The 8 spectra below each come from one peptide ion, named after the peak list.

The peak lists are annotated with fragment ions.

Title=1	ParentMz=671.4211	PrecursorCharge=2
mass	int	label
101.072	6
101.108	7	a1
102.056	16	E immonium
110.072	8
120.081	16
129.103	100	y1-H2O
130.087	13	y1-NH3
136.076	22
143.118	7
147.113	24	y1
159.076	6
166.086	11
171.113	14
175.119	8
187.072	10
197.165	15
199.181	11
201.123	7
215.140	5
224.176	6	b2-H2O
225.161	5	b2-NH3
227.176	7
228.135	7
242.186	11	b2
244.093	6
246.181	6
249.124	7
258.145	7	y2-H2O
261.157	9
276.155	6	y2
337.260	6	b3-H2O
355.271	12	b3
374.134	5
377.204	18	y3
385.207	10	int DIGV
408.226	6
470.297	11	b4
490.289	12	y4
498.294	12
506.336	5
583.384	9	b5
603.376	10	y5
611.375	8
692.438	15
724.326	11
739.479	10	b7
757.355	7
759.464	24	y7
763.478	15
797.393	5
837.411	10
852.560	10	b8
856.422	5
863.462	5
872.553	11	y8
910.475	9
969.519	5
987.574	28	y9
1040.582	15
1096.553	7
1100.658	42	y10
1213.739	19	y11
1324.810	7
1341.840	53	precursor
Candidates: {"KLIDIGVILTEK": "99%"}
Calculated mass: 1340.8279 Da
Error: -0.2 ppm
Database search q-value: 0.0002
Order not fixed by the main ion series: G6-V7

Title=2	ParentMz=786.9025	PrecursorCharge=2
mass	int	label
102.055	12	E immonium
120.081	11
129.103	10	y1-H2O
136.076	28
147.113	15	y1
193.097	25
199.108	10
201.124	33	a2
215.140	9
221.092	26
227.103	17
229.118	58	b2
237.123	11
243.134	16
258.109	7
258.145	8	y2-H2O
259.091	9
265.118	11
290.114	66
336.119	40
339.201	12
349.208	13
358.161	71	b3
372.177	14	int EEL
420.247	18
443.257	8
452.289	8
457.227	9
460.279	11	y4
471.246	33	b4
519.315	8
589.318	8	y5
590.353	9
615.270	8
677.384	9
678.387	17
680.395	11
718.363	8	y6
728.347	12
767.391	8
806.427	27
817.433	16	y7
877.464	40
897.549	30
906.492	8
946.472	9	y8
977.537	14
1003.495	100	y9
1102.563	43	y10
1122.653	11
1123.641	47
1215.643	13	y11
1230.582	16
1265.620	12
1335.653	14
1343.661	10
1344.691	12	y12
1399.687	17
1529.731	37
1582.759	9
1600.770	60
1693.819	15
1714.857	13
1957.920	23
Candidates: {"VEELVGEVEEALEK": "99%"}
Calculated mass: 1571.7930 Da
Error: -1.6 ppm
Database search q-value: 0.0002
Order not fixed by the main ion series: V1-E2, A11-E13

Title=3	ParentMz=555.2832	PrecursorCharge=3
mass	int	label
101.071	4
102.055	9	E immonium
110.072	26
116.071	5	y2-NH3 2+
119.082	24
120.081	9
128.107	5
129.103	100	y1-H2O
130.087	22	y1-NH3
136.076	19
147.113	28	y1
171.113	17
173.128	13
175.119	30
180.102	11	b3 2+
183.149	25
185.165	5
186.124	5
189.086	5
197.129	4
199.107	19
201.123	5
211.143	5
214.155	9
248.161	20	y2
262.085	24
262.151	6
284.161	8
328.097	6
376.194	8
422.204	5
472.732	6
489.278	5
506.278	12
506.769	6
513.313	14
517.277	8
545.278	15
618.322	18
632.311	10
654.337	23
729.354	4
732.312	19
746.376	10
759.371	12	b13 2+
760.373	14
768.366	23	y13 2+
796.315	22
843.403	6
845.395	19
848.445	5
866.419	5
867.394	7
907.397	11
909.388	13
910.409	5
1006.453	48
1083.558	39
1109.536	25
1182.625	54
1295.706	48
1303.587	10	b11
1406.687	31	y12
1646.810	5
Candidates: {"KETEMNDRDALITK": "90%"}
Calculated mass: 1662.8247 Da
Error: +1.9 ppm
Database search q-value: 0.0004
Order not fixed by the main ion series: E4-L11

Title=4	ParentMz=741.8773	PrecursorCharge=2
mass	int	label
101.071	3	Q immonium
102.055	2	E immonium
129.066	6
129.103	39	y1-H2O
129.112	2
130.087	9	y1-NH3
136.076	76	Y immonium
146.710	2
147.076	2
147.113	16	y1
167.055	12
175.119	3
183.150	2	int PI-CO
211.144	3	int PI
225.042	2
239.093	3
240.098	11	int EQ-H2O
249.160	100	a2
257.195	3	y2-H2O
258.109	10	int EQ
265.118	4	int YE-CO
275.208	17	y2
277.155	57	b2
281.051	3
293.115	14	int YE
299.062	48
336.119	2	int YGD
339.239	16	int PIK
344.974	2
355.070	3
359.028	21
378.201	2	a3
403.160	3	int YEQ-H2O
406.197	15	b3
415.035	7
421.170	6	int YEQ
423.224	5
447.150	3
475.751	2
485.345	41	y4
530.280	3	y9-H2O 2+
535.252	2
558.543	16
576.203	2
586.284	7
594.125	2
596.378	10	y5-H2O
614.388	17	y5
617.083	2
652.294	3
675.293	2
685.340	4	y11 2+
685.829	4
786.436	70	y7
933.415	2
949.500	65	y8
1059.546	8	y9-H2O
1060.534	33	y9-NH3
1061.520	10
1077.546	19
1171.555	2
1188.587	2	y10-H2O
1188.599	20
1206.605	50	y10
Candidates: {"LYEQYGDEPIKK": "99%"}
Calculated mass: 1481.7402 Da
Error: -0.1 ppm
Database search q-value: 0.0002
Order not fixed by the main ion series: G6-D7, P9-I10

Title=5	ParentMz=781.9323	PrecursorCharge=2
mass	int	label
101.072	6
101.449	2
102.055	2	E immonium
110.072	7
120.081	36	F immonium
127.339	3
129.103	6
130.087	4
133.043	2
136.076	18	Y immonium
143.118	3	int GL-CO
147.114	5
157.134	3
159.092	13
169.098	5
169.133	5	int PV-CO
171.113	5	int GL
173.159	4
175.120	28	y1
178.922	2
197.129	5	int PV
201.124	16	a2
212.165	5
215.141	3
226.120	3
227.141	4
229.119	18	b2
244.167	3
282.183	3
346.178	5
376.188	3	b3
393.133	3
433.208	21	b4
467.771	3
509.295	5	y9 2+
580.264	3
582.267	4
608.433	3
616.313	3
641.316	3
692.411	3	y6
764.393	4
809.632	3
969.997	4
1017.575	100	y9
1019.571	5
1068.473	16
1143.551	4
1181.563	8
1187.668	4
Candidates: {"DLFGLPVELLAGYR": "90%"}
Calculated mass: 1561.8504 Da
Error: -0.2 ppm
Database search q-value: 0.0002
Order not fixed by the main ion series: D1-L2, P6-E8, L9-Y13

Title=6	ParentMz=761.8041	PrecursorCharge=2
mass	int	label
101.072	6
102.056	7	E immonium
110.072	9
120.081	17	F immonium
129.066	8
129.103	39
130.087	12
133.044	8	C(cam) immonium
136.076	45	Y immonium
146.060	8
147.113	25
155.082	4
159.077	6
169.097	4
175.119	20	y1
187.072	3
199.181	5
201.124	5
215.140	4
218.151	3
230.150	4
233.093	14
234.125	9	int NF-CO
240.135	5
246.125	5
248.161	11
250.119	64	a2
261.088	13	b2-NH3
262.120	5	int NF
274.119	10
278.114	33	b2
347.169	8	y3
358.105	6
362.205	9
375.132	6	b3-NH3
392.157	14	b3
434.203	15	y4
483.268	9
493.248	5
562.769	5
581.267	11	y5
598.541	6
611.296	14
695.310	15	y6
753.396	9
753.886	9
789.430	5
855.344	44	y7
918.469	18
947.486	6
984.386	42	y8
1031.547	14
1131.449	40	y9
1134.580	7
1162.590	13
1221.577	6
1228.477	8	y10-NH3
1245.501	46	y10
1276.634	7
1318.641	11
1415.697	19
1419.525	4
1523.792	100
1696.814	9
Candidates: {"NYNFEC[Carbamidomethyl]NFSGDR": "99%"}
Calculated mass: 1521.5943 Da
Error: -0.4 ppm
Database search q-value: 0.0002
Order not fixed by the main ion series: N1-Y2, G10-D11

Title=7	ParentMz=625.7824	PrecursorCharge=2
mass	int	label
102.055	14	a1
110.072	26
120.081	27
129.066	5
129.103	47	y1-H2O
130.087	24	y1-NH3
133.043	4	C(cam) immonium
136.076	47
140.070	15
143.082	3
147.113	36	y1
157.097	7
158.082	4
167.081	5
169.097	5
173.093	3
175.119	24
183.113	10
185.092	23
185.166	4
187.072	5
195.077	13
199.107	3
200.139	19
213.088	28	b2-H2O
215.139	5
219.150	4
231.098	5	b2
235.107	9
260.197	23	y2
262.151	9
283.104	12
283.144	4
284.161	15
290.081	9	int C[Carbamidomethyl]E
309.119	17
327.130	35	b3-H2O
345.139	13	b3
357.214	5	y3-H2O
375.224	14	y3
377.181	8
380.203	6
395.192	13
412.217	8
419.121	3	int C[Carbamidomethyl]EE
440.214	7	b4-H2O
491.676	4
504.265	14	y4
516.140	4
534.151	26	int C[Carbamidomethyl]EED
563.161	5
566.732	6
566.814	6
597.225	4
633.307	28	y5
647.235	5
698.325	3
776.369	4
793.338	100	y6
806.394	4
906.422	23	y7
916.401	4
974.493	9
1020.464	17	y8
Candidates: {"ETNIC[Carbamidomethyl]EEDIK": "99%"}
Calculated mass: 1249.5496 Da
Error: +0.5 ppm
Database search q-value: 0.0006
Order not fixed by the main ion series: E1-T2

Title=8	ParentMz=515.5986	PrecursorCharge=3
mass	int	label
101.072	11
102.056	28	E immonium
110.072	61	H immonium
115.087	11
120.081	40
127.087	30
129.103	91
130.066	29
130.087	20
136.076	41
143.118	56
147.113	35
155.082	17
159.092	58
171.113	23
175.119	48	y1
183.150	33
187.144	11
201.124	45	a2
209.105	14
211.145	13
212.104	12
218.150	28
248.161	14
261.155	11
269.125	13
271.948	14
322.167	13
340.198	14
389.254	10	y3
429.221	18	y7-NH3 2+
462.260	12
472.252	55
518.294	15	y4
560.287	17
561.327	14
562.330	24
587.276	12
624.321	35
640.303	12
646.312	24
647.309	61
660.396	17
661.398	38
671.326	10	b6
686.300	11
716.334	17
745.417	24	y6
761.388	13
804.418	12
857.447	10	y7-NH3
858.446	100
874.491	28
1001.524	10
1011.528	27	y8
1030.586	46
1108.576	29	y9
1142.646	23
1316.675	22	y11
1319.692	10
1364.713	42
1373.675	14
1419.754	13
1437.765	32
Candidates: {"DIHAPHENLETLR": "99%"}
Calculated mass: 1543.7743 Da
Error: -0.2 ppm
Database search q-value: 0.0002
Order not fixed by the main ion series: D1-I2, H3-A4, N8-L9, T11-L12

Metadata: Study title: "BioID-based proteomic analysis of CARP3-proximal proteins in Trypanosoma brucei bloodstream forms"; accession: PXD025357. The sample originates from Trypanosoma brucei. Enzyme: trypsin. Data acquired on Q Exactive. Multiply charged fragments may be listed at their singly charged m/z, since the data were charge-deconvoluted.